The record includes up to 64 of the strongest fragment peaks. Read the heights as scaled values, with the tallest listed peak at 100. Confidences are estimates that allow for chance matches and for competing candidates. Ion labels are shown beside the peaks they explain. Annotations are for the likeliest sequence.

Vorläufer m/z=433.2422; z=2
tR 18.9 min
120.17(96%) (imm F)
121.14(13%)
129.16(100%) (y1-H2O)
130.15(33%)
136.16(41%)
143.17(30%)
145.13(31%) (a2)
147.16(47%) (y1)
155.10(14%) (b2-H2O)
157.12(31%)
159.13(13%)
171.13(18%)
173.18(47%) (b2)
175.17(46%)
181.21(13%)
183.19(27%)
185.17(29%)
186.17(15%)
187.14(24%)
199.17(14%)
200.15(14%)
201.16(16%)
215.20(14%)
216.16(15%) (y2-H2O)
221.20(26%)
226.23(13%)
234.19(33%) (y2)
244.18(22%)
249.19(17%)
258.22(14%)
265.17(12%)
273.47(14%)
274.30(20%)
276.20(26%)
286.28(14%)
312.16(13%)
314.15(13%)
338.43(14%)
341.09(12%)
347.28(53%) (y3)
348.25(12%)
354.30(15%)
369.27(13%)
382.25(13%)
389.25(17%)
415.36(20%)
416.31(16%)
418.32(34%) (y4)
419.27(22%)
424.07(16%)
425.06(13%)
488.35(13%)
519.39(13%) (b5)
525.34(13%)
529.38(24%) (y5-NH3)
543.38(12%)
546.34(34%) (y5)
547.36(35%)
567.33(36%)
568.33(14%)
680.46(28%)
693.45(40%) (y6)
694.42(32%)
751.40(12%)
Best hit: ATFQAISK (prob. 99%)
Molecular formula: C39H64N10O12
Theoretical neutral mass: 864.4705 Da
Intensity explained: 37%
Backbone bonds with an ion: 6 of 7
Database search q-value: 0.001

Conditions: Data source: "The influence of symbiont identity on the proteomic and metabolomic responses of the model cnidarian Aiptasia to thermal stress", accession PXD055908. The sample was prepared from Exaiptasia diaphana. Experimental condition: material: host tissue fraction (symbionts removed). The peptides come from proteins digested with trypsin. Instrument: Orbitrap Fusion Lumos, HCD. Fragments were measured at unit resolution, so match them within 0.5 m/z.